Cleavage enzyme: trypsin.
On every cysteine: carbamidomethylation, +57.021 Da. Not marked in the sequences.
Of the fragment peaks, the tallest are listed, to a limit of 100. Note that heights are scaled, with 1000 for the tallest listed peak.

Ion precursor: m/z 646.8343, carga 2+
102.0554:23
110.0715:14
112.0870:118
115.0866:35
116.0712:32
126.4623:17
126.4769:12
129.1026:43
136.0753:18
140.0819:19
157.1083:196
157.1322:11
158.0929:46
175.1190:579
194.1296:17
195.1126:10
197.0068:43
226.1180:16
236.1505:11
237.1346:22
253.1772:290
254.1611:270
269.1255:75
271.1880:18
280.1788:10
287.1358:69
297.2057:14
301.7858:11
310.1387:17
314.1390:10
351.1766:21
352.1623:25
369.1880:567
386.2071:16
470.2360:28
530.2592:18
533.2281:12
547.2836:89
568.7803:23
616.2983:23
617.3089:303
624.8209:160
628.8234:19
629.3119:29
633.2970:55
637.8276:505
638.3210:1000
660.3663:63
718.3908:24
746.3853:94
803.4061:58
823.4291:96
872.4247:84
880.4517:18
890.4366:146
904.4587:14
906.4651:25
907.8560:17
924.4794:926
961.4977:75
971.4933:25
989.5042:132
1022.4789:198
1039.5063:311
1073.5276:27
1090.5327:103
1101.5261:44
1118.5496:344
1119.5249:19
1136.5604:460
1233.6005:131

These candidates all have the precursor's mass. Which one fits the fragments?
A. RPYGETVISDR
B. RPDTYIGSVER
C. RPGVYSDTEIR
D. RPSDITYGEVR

Option B.

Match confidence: 0.99
Peak assignments:
y1 175.1190
y5 547.2836
y6 660.3663
y7 823.4291
y8 924.4794
y9 1039.5063
y10 1136.5604
y10++ 568.7803
b2 254.1611
b3 369.1880
b4 470.2360
b5 633.2970
b6 746.3853
b7 803.4061
b8 890.4366
b9 989.5042
b10 1118.5496
y1-H2O 157.1083
y1-NH3 158.0929
y2-NH3 287.1358
y3-NH3 386.2071
y5-NH3 530.2592
y8-H2O 906.4651
y9-NH3 1022.4789
y10-NH3 1119.5249
b2-H2O 236.1505
b2-NH3 237.1346
b3-H2O 351.1766
b3-NH3 352.1623
b8-H2O 872.4247
b9-H2O 971.4933
b10-NH3 1101.5261
a6 718.3908
p-H2O++ 637.8276
p-NH3++ 638.3210
E immonium 102.0554
R-NH3 immonium 112.0870
Y immonium 136.0753